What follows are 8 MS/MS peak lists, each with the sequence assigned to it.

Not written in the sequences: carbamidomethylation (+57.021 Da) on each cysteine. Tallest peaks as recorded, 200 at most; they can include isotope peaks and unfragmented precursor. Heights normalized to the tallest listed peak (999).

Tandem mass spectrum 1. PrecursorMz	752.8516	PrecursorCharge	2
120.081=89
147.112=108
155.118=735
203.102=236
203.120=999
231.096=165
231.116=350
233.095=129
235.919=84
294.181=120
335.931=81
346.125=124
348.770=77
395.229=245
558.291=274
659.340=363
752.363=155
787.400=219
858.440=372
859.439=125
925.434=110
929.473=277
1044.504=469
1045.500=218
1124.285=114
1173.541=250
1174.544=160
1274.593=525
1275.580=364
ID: VMTEDAAQTYTFK (confident)
Annotation:
147.112	y1
294.181	y2
395.229	y3
558.291	y4
659.340	y5
787.400	y6
858.440	y7
929.473	y8
1044.504	y9
1173.541	y10
1274.593	y11
231.116	b2
203.120	a2
203.102	TE-CO internal
231.096	TE internal
233.095	MT internal
346.125	TED internal
120.081	F immonium
859.439	y7 isotope
1045.500	y9 isotope
1174.544	y10 isotope

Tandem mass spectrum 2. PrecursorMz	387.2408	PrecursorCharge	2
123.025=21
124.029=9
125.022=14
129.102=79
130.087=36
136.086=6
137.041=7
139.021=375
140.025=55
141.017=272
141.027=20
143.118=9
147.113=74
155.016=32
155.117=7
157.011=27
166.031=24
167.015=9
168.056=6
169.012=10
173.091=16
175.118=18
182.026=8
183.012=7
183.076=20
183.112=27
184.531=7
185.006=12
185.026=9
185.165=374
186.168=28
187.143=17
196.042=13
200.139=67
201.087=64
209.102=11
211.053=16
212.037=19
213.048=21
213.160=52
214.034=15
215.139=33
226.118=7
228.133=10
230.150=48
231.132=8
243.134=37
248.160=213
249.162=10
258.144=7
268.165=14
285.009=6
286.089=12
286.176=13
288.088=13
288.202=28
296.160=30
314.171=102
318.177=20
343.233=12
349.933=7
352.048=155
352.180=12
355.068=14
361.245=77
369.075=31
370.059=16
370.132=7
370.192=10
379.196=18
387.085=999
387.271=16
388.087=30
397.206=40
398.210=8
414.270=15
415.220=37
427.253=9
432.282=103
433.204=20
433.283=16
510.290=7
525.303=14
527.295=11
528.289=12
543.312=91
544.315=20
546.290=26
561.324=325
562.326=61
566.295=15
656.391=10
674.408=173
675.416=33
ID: VIEALTK (confident)
Annotation:
147.113	y1
248.160	y2
361.245	y3
432.282	y4
561.324	y5
674.408	y6
213.160	b2
129.102	y1-H2O
130.087	y1-NH3
230.150	y2-H2O
231.132	y2-NH3
343.233	y3-H2O
414.270	y4-H2O
543.312	y5-H2O
185.165	a2
173.091	EA-CO internal
183.076	EA-H2O internal
187.143	LT-CO internal
201.087	EA internal
215.139	LT internal
243.134	IE internal
268.165	ALT-H2O internal
286.176	ALT internal
296.160	IEA-H2O internal
314.171	IEA internal
415.220	EALT internal
427.253	IEAL internal
186.168	a2 isotope
249.162	y2 isotope
433.283	y4 isotope
544.315	y5-H2O isotope
562.326	y5 isotope
675.416	y6 isotope

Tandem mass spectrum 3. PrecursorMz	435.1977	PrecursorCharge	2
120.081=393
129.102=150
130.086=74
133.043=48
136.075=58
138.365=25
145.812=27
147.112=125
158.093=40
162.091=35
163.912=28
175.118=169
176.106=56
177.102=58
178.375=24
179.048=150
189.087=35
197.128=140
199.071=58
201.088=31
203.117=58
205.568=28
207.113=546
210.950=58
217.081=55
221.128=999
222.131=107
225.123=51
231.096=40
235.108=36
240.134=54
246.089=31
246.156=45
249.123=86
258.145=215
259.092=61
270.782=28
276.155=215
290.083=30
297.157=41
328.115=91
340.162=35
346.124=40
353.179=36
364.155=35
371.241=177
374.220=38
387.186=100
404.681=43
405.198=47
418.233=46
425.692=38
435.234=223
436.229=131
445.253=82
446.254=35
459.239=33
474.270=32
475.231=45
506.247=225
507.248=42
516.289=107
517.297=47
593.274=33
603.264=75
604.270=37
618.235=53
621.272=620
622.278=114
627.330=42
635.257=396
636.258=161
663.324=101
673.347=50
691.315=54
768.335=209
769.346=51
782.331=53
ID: TFDTEEK (confident)
Annotation:
147.112	y1
276.155	y2
405.198	y3
506.247	y4
621.272	y5
768.335	y6
249.123	b2
364.155	b3
129.102	y1-H2O
130.086	y1-NH3
258.145	y2-H2O
387.186	y3-H2O
603.264	y5-H2O
221.128	a2
189.087	DT-CO internal
199.071	DT-H2O internal
217.081	DT internal
231.096	TE internal
259.092	EE internal
328.115	DTE-H2O internal
346.124	DTE internal
120.081	F immonium
222.131	a2 isotope
507.248	y4 isotope
604.270	y5-H2O isotope
622.278	y5 isotope

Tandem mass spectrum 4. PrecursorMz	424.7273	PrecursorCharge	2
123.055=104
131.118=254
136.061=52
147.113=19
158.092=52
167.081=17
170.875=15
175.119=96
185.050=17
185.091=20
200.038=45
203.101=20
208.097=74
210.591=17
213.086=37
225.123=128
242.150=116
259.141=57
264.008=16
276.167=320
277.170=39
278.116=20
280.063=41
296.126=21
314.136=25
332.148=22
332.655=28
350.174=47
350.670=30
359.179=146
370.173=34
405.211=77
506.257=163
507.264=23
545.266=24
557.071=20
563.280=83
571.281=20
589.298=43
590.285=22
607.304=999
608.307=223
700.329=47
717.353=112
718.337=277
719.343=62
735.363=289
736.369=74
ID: IQTTETR (confident)
Annotation:
175.119	y1
276.167	y2
405.211	y3
506.257	y4
607.304	y5
735.363	y6
242.150	b2
158.092	y1-NH3
259.141	y2-NH3
589.298	y5-H2O
717.353	y6-H2O
718.337	y6-NH3
359.179	y6-H2O^2
225.123	b2-NH3
185.091	TT-H2O internal
203.101	TT internal
277.170	y2 isotope
507.264	y4 isotope
608.307	y5 isotope
719.343	y6-NH3 isotope
736.369	y6 isotope

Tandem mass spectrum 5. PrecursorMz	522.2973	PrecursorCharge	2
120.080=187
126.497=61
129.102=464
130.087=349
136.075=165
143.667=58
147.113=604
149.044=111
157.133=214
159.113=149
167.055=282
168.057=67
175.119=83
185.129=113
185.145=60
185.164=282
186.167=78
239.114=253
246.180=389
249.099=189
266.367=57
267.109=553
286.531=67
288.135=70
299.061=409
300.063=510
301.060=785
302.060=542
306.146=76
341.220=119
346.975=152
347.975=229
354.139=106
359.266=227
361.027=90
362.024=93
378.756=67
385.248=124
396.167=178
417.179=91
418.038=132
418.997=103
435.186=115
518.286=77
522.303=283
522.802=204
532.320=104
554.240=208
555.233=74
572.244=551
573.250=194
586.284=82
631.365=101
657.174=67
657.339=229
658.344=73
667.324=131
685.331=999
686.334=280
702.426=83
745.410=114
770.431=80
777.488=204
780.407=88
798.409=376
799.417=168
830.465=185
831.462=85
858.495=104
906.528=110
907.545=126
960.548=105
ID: HEFSAILVK (confident)
Annotation:
147.113	y1
246.180	y2
359.266	y3
777.488	y7
906.528	y8
267.109	b2
572.244	b5
685.331	b6
798.409	b7
129.102	y1-H2O
130.087	y1-NH3
249.099	b2-H2O
396.167	b3-H2O
554.240	b5-H2O
667.324	b6-H2O
780.407	b7-H2O
239.114	a2
657.339	a6
157.133	AI-CO internal
185.129	AI internal
288.135	FSA-H2O internal
306.146	FSA internal
385.248	SAIL internal
435.186	EFSA internal
120.080	F immonium
573.250	b5 isotope
658.344	a6 isotope
686.334	b6 isotope
799.417	b7 isotope

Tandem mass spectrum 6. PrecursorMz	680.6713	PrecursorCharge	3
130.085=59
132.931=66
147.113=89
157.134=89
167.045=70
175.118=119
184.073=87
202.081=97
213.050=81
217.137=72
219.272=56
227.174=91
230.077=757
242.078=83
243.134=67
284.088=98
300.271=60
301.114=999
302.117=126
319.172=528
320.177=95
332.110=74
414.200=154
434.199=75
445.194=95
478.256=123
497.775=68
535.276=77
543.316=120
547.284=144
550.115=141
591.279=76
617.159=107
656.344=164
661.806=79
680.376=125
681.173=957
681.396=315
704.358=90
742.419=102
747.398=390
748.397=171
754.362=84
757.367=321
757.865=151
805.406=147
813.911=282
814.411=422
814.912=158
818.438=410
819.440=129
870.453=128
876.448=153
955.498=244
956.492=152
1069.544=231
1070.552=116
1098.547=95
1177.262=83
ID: NDAILSDELNHASIIDGSR (confident)
Annotation:
175.118	y1
319.172	y3
434.199	y4
547.284	y5
747.398	y7
818.438	y8
955.498	y9
478.256	y9^2
1069.544	y10
535.276	y10^2
656.344	y12^2
757.367	y14^2
813.911	y15^2
870.453	y16^2
230.077	b2
301.114	b3
414.200	b4
805.406	y15-NH3^2
213.050	b2-NH3
284.088	b3-NH3
202.081	a2
227.174	IL internal
243.134	EL internal
332.110	SDE internal
445.194	LSDE internal
302.117	b3 isotope
320.177	y3 isotope
748.397	y7 isotope
757.865	y14^2 isotope
814.411	y15^2 isotope
814.912	y15^2 2nd isotope
819.440	y8 isotope
1070.552	y10 isotope

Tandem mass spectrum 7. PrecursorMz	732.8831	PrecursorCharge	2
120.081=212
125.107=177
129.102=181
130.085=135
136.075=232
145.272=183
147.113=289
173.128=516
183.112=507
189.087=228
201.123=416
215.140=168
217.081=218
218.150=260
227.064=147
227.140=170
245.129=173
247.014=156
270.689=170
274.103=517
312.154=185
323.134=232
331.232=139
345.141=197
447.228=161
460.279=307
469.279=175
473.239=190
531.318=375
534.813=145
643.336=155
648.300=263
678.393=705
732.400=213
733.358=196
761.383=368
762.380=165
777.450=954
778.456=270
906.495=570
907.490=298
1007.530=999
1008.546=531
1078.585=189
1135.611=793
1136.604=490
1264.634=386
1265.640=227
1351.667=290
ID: LSEGATEVFAELAK (confident)
Annotation:
147.113	y1
218.150	y2
331.232	y3
460.279	y4
531.318	y5
678.393	y6
777.450	y7
906.495	y8
1007.530	y9
1078.585	y10
1135.611	y11
1264.634	y12
1351.667	y13
201.123	b2
129.102	y1-H2O
130.085	y1-NH3
183.112	b2-H2O
312.154	b3-H2O
173.128	a2
189.087	SE-CO internal
217.081	SE internal
274.103	SEG internal
345.141	SEGA internal
120.081	F immonium
778.456	y7 isotope
907.490	y8 isotope
1265.640	y12 isotope

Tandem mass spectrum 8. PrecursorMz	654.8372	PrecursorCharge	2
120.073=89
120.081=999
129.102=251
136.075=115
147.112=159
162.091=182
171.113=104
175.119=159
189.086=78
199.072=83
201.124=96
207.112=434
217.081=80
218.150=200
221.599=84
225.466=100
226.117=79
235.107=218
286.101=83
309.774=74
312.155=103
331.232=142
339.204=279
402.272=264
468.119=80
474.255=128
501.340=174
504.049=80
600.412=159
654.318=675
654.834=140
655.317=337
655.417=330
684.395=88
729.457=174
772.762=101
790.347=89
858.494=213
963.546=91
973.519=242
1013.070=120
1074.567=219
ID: FSTDEEVVAIAK (confident)
Annotation:
147.112	y1
218.150	y2
331.232	y3
402.272	y4
501.340	y5
600.412	y6
729.457	y7
858.494	y8
973.519	y9
1074.567	y10
235.107	b2
129.102	y1-H2O
201.124	y2-NH3
207.112	a2
654.834	precursor^2
171.113	VA internal
189.086	ST internal
199.072	TD-H2O internal
217.081	TD internal
120.081	F immonium

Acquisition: The protease here was trypsin. Instrument: Q Exactive HF (fragmentation by HCD).